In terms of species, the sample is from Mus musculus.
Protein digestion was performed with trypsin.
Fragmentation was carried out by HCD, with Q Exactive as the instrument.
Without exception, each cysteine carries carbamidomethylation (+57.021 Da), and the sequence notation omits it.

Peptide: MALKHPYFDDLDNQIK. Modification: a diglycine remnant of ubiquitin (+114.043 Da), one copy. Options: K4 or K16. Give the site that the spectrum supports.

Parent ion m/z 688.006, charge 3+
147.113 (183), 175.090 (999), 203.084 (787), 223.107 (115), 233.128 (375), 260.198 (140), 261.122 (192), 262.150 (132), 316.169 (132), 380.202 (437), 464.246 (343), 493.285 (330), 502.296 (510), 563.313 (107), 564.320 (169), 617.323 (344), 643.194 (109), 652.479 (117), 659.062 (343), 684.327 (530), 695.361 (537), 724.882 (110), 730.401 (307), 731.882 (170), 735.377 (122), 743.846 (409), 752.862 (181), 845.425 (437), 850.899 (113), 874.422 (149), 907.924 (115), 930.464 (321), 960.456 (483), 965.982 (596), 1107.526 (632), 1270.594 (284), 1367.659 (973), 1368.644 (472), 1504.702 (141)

Result: site K4, MALK(+114.04)HPYFDDLDNQIK. The site that agrees with b_5 at 695.361, y_9 at 1107.526 and y_11 at 1367.659 is K4 and not K16.

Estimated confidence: high
Ions assigned: 147.113 y_1 +K; 260.198 y_2 +I; 502.296 y_4 +NQ; 617.323 y_5 +D; 730.401 y_6 +L; 845.425 y_7 +D; 960.456 y_8 +D; 1107.526 y_9 +F; 1270.594 y_10 +Y; 1367.659 y_11 +P; 684.327 y_11++; 1504.702 y_12 +H; 752.862 y_12++; 930.464 y_14++ +LK(+114.04); 965.982 y_15++ +A; 203.084 b_2 +MA; 316.169 b_3 +L; 695.361 b_5 +K(+114.04)H; 743.846 y_12-H2O++; 175.090 a_2; 233.128 int(PY-CO); 261.122 int(PY); 380.202 int(K(+114.04)H); 493.285 int(LK(+114.04)H); 564.320 int(ALK(+114.04)H)